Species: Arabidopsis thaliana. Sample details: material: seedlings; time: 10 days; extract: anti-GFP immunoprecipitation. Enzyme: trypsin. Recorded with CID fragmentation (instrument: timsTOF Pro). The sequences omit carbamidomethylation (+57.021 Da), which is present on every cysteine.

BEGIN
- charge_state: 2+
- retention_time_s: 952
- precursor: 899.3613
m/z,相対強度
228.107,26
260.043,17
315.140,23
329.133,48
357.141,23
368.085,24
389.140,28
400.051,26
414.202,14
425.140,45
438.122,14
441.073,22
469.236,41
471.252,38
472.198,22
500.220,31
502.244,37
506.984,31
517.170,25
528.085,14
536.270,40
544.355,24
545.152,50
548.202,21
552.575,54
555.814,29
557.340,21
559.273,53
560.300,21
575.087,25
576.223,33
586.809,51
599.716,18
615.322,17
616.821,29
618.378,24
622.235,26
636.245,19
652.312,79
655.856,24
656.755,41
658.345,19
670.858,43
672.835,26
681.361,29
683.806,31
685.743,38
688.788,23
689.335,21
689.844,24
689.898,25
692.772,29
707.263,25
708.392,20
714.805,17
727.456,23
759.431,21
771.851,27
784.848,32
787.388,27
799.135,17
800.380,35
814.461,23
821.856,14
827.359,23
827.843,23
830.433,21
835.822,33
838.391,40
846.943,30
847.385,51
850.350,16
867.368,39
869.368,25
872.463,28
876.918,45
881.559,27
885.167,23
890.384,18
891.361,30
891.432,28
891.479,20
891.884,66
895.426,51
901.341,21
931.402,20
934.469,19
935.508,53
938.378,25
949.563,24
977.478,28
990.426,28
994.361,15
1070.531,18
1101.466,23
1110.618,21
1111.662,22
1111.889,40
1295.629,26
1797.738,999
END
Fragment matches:
| m/z | ion |
|---|---|
| 502.244 | y4 |
| 559.273 | y5 +G |
| 658.345 | y6 +V |
| 787.388 | y7 +E |
| 827.359 | y8-NH3 |
| 1101.466 | y10-NH3 |
Peptide candidates:
  GSGGNCFNCGEVGHM(ox)AK (confidence 0.90)
Molecular formula: C70H108N24O26S3; Precursor error: +2.9 ppm; Share of listed intensity explained: 5%; Bonds covered: 4 of 16